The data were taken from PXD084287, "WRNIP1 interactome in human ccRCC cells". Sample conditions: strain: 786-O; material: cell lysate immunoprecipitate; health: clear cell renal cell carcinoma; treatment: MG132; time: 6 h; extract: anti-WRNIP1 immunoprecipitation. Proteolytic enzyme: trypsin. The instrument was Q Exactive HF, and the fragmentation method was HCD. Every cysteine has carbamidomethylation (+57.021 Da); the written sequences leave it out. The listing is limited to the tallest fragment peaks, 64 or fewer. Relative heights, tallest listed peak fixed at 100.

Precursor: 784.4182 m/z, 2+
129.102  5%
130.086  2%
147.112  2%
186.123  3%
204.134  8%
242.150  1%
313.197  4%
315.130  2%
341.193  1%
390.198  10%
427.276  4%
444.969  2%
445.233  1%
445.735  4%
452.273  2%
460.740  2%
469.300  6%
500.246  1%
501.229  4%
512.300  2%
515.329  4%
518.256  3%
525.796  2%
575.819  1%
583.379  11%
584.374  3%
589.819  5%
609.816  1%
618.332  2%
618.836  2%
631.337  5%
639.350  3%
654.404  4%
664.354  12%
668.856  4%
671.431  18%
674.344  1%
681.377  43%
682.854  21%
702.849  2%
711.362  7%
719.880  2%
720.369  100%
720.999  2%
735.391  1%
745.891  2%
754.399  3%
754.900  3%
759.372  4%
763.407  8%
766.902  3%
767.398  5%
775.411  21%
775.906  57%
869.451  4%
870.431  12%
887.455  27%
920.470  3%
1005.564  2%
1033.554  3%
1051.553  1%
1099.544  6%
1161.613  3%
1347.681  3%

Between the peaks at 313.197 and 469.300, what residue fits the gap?
The residue mass of arginine (R) is 156.101, which matches the gap of 156.103.

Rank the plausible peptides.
{"VGRRPDQQLQGEGK": "99%"}

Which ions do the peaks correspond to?
775.91  prec-NH3^2+
681.38  b6
887.46  y8
775.41  prec-H2O^2+
682.85  b12^2+
870.43  y8-NH3
664.35  b6-NH3
390.20  y4
204.13  y2
711.36  b13^2+
469.30  b4
1099.54  y10
129.10  a2
589.82  b10^2+
631.34  y6
869.45  y8-H2O
313.20  b3
501.23  y5-NH3
186.12  y2-H2O
518.26  y5
1161.61  b10-NH3
920.47  b8-NH3
1033.55  b9-NH3
1347.68  b12-NH3
147.11  y1
618.84  b11^2+ 13C
315.13  internal-QGE
452.27  b4-NH3
618.33  b11^2+
525.80  b9^2+
460.74  b8-NH3^2+
130.09  y1-NH3
702.85  b13-NH3^2+
609.82  b11-NH3^2+
242.15  internal-QL
674.34  b12-NH3^2+
500.25  y5-H2O